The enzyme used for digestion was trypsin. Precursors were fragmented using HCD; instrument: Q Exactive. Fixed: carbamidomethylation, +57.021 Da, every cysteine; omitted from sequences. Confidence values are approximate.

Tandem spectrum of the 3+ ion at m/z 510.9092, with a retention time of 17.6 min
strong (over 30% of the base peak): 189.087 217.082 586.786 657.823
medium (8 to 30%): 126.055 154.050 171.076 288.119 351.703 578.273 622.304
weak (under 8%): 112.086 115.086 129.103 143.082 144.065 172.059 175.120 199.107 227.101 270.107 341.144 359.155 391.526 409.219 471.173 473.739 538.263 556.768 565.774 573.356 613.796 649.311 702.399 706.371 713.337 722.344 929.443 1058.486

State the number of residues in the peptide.
Number of residues: 12.

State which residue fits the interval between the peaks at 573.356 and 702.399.
A gap of 129.043 fits glutamate (E), residue mass 129.043.

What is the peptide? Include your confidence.
SEAAPEEDERK(+114.04)R - 99%

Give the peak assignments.
175.12 = y1, 573.36 = y3, 702.40 = y4, 351.70 = y4^2, 409.22 = y5^2, 473.74 = y6^2, 538.26 = y7^2, 586.79 = y8^2, 622.30 = y9^2, 657.82 = y10^2, 722.34 = y11^2, 217.08 = b2, 288.12 = b3, 359.16 = b4, 929.44 = y6-17, 1058.49 = y7-17, 578.27 = y8-17^2, 613.80 = y9-17^2, 649.31 = y10-17^2, 713.34 = y11-18^2, 270.11 = b3-18, 341.14 = b4-18, 189.09 = a2, 115.09 = internal AA-28, 143.08 = internal AA, 199.11 = internal PE-28, 227.10 = internal PE, 471.17 = internal PEED, 112.09 = imm(R-17)

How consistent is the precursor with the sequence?
Theory gives m/z 510.9096; the error is then -0.8 ppm.